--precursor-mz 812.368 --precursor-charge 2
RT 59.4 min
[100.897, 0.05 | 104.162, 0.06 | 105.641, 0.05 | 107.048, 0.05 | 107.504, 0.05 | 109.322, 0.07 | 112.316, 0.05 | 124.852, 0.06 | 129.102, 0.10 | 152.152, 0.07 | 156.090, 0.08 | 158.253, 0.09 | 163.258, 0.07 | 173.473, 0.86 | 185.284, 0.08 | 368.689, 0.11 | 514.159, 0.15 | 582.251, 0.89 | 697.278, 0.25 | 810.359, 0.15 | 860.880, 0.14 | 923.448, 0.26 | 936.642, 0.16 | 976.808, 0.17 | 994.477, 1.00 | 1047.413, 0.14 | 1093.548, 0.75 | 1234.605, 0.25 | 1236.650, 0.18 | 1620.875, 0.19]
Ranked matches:
1) NPDGM[Oxidation]VALLDYRED [good]
PTMs: oxidation on M5
Elemental formula: C68H106N18O26S
Theoretical neutral mass: 1622.7246 Da
Explained intensity: 52%
Backbone bonds with an ion: 6 of 13
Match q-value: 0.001
From protein: Translationally-controlled tumor protein (TPT1, P13693)
Protein's organism: Homo sapiens
Measured neutral mass: 1622.721 Da
Stretches of unproven order: N1-M5, Y11-D14
Explained peaks: 994.477 y8 | 582.251 y4 | 1093.548 y9 | 923.448 y7 | 697.278 y5 | 810.359 y6 | 514.159 b5-NH3

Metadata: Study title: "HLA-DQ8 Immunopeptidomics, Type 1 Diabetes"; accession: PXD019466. The origin of the sample is Homo sapiens. Peptides presented by HLA-DQ8 were immunopurified from one EBV-transformed B lymphoblastoid cell line to identify linear, spliced and modified peptides. The design is a single sample split into HPLC fractions, with no comparison between conditions. Experimental condition: material: B lymphoblastoid cells (EBV-transformed), HLA-DQ8 immunopurified peptides; extract: anti-HLA-DQ immunoaffinity, acid elution. The peptides were analyzed without enzymatic digestion. What were the spectra measured on? Orbitrap Fusion.